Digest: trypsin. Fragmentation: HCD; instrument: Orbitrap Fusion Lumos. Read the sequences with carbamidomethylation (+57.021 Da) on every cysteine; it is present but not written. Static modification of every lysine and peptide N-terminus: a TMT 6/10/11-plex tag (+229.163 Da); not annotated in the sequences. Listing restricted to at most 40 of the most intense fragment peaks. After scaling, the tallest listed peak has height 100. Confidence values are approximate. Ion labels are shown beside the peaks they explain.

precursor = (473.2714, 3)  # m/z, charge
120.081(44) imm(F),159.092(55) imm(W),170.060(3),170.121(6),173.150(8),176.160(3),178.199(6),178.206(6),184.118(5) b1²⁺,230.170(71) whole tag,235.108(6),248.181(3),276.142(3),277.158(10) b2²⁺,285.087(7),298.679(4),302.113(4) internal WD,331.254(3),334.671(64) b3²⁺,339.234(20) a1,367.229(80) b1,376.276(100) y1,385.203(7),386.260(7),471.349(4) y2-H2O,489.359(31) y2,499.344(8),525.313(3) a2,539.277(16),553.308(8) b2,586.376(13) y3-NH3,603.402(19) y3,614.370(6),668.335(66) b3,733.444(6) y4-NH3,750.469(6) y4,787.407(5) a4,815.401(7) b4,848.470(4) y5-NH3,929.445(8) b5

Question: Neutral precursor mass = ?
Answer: A neutral mass of 1416.792 Da follows from (m/z − 1.00728) × 3.

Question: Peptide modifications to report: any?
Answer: The answer is no.

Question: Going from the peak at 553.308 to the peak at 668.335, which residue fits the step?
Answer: It works out to 115.027, which fits aspartate (D) (residue mass 115.027).

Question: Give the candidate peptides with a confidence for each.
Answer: HWDFNIK
How sure: secure, 99%

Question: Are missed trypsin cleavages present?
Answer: No, none.

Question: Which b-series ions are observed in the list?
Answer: b1, b2, b3, b4 and b5.

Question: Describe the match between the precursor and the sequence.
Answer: The calculated m/z equals 473.2713; accordingly, the error equals +0.3 ppm.

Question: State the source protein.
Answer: Phospholipase B-like 1 (Plbd1, Q8VCI0), residues 261 to 267.